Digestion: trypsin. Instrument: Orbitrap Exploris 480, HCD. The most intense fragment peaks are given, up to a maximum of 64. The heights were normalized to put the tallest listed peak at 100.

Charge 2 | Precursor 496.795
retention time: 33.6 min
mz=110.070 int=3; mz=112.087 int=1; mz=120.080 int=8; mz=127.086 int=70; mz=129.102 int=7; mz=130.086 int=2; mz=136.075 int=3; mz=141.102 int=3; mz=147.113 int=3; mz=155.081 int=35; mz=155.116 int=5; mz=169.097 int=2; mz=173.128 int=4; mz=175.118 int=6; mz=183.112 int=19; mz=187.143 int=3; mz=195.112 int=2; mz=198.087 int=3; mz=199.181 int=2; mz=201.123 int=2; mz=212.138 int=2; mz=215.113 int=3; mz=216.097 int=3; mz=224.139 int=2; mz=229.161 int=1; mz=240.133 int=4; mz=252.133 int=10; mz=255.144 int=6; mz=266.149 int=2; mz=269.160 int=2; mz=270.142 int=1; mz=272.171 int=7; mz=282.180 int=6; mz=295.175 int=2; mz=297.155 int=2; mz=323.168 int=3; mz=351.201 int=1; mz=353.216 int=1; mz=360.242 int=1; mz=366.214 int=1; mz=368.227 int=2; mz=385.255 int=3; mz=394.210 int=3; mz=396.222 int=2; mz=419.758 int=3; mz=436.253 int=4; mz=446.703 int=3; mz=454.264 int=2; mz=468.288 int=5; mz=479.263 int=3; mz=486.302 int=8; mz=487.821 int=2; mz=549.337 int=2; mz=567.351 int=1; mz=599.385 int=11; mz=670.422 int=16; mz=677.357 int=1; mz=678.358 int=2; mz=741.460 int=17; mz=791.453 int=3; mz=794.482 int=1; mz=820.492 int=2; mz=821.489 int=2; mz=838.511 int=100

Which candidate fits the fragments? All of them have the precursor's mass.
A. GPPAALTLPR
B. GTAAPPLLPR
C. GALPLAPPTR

The answer is A, GPPAALTLPR. Totals of matched b and y ions: 14 for A, 4 for B and 2 for C.

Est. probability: 99%
Assignments:
175.118	y1
272.171	y2
385.255	y3
486.302	y4
599.385	y5
670.422	y6
741.460	y7
838.511	y8
419.758	y8 2+
468.288	y9 2+
155.081	b2
252.133	b3
323.168	b4
394.210	b5
255.144	y2-NH3
368.227	y3-NH3
821.489	y8-NH3
127.086	a2
224.139	a3
295.175	a4
366.214	a5
141.102	internal PA-CO
169.097	internal PA
195.112	internal PP
240.133	internal PAA
266.149	internal PPA
353.216	internal PAAL
454.264	internal PAALT
567.351	internal PAALTL
112.087	imm R-NH3